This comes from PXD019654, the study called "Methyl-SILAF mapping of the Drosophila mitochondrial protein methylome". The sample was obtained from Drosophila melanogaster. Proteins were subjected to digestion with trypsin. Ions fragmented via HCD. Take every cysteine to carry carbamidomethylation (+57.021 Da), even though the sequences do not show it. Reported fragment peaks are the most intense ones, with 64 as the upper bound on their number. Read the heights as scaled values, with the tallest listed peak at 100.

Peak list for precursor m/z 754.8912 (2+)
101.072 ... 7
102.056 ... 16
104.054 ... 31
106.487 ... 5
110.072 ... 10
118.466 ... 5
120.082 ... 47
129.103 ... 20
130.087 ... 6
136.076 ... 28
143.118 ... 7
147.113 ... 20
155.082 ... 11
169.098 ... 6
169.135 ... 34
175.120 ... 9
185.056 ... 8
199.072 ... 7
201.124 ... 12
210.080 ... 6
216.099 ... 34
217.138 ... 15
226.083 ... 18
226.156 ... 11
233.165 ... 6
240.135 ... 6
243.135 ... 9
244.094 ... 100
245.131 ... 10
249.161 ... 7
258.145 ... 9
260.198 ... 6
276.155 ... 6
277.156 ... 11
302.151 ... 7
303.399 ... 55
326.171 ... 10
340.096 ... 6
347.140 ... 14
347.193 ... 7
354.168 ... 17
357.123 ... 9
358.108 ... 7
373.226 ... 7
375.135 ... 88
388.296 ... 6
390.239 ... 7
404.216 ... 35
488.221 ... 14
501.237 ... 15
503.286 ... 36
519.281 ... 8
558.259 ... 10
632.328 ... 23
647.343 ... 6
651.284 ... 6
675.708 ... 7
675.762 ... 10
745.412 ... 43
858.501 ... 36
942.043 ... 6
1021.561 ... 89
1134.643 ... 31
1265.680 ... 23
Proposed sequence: NEMIYLLEVGAEK - 99%
Elemental formula: C67H109N15O22S
Mass error: +5.7 ppm
Intensity explained: 69%
Bonds covered: 11 of 12
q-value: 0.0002
Protein: Tryptophan--tRNA ligase, mitochondrial (TrpRS-m, Q9VVL8)
Taxon: Drosophila melanogaster
Observed mass: 1507.768 Da
Ion assignments: immonium E = 102.06; immonium M = 104.05; y1-H2O = 129.10; y1-NH3 = 130.09; immonium Y = 136.08; y1 = 147.11; a2 = 216.10; internal MI-CO = 217.14; b2-H2O = 226.08; internal LE = 243.14; b2 = 244.09; internal MI = 245.13; internal IY-CO = 249.16; y2-H2O = 258.15; y2 = 276.16; internal IY = 277.16; a3 = 347.14; y3 = 347.19; b3-H2O = 357.12; b3-NH3 = 358.11; b3 = 375.14; internal IYL = 390.24; y4 = 404.22; b4 = 488.22; y5 = 503.29; internal YLLE = 519.28; y6 = 632.33; b5 = 651.28; y7 = 745.41; y8 = 858.50; y9 = 1021.56; y10 = 1134.64; y11 = 1265.68